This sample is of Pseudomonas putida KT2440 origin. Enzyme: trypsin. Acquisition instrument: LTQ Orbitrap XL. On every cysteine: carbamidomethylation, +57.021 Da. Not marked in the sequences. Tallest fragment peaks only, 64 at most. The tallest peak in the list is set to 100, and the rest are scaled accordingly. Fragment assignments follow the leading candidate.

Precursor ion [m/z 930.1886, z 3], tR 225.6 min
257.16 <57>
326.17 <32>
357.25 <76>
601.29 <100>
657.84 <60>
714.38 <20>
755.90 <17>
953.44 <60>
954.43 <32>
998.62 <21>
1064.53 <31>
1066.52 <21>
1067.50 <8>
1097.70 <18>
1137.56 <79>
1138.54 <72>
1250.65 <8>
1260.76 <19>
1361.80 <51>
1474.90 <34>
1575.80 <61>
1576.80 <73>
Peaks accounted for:
| m/z | ion |
|---|---|
| 357.25 | y3 +PLK |
| 998.62 | y9 |
| 1097.70 | y10 +V |
| 1260.76 | y11 +Y |
| 1361.80 | y12 +T |
| 1474.90 | y13 +L |
| 1064.53 | b10 |
| 601.29 | b11^2 +H |
| 657.84 | b12^2 +L |
| 714.38 | b13^2 +L |
| 755.90 | b14-H2O^2 |
Best candidate: LASDKSAYIDHLLTYVDLATLKPLK 90%
Modifications: none
Chemical formula: C129H210N30O38
Theoretical neutral mass: 2787.5422 Da
Precursor mass error: +0.6 ppm
Intensity explained: 47%
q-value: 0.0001
Residues the ladder does not order: L1-D10, D17-K22, P23-K25